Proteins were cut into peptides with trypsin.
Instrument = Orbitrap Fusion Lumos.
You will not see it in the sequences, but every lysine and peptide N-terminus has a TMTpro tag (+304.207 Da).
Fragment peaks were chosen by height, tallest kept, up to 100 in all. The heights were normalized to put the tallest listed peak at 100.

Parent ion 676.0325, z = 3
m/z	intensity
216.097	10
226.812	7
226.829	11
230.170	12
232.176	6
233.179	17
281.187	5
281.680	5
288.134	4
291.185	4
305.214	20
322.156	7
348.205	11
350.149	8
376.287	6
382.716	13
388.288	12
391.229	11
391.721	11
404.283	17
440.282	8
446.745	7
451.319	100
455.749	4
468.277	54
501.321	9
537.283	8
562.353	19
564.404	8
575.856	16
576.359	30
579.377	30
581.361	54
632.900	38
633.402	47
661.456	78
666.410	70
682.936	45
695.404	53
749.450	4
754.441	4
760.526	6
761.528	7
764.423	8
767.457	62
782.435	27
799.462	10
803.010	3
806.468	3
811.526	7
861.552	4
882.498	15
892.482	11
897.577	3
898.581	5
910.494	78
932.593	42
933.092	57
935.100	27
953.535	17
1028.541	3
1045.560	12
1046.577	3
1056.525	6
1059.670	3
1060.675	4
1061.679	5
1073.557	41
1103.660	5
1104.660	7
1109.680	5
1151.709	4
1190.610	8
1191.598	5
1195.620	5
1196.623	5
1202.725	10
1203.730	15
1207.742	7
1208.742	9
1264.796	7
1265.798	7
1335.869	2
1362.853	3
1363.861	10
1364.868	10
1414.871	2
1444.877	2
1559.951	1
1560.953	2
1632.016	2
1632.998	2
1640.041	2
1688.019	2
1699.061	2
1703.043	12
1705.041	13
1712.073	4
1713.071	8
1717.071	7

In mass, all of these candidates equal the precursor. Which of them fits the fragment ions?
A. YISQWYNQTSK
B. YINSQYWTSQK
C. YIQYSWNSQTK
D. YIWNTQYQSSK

B, namely YINSQYWTSQK.

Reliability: 99%
Labelled peaks: {"451.32": "y1", "910.49": "b5", "666.41": "y3", "767.46": "y4", "468.28": "b1", "581.36": "b2", "695.40": "b3", "1073.56": "b6", "579.38": "y2", "782.44": "b4", "305.21": "whole tag", "562.35": "y2-NH3", "953.54": "y5", "882.50": "a5", "1045.56": "a6", "892.48": "b5-H2O", "216.10": "internal-SQ", "350.15": "internal-YW", "764.42": "b4-H2O", "440.28": "a1", "322.16": "internal-YW-CO", "1056.53": "b6-NH3", "281.68": "y2-NH3 2+", "754.44": "a4", "288.13": "internal-WT", "749.45": "y4-H2O"}
Probably mixed in: VQKGELVPLK [z=3] - y2 564.40, y3 661.46, y4 760.53, y7 1059.67, b7 1362.85